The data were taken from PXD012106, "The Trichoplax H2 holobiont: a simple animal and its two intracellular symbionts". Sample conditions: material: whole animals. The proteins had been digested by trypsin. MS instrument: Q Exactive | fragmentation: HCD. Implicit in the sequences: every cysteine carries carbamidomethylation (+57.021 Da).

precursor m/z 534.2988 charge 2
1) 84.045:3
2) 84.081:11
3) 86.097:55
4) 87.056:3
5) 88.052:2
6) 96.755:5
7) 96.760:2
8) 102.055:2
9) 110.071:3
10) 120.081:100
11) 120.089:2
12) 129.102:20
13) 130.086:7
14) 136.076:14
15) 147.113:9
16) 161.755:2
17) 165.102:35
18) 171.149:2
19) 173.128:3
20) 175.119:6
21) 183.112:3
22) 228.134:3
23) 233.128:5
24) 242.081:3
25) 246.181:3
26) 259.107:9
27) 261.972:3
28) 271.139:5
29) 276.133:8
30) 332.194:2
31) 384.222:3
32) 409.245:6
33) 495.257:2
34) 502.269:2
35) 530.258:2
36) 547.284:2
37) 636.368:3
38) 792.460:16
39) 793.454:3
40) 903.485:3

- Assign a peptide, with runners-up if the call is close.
    FQGVNLYVK (99%)

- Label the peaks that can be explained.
  120.081: imm(F)
86.097: imm(L/I)
129.102: y(1)-H2O
792.460: y(7)
136.076: imm(Y)
84.081: imm(K-NH3)
259.107: b(2)-NH3
147.113: y(1)
276.133: b(2)
130.086: y(1)-NH3
409.245: y(3)
271.139: internal GVN
246.181: y(2)
84.045: imm(Q-NH3)
228.134: internal NL
87.056: imm(N)
636.368: y(5)
384.222: internal GVNL